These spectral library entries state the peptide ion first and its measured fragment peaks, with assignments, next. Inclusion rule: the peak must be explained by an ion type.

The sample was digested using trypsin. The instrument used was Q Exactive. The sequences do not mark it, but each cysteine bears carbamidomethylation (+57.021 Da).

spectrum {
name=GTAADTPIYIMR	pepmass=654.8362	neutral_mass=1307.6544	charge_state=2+
#Mass;Intensity;Annotation
115.087;3;int. AA-CO
141.066;13;b2-H2O
143.082;5;int. AA
159.077;5;b2
175.119;7;y1
183.149;2;int. PI-CO
211.144;3;int. PI
212.103;25;b3-H2O
217.082;4;int. DT
230.114;9;b3
258.109;4;int. AAD
289.134;3;y2-NH3
301.152;2;b4
306.160;6;y2
359.156;3;int. TAAD
374.208;6;int. PIY
419.244;5;y3
438.243;3;y7-H2O++
487.295;3;int. PIYI
499.216;2;b6-H2O
582.308;16;y4
695.390;8;y5
775.419;4;y6-NH3
792.444;100;y6
893.493;47;y7
990.509;15;y8-H2O
1008.520;39;y8
1061.547;5;y9-H2O
1079.557;22;y9
1132.578;3;y10-H2O
1150.596;12;y10
}
Confidence: 99%

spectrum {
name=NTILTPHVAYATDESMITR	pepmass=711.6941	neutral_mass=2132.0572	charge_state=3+
#Mass;Intensity;Annotation
198.088;12;b2-H2O
216.098;17;b2
235.120;28;int. PH
311.172;12;b3-H2O
607.324;20;y5
736.369;31;y6
851.393;16;y7
952.439;25;y8
1023.479;34;y9
1186.545;48;y10
1257.581;100;y11
1356.648;54;y12
1493.704;14;y13
1590.760;32;y14
}
Confidence: 99%

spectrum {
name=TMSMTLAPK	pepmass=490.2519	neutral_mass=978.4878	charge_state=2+
#Mass;Intensity;Annotation
74.061;59;a1
84.081;30;imm(K-NH3)
86.097;91;imm(L/I)
104.053;20;imm(M)
129.102;54;y1-H2O
130.087;20;y1-NH3
147.113;65;y1
205.101;100;a2
233.096;20;b2
244.166;83;y2
302.118;19;b3-H2O
315.203;24;y3
747.407;74;y7
}
Confidence: 99%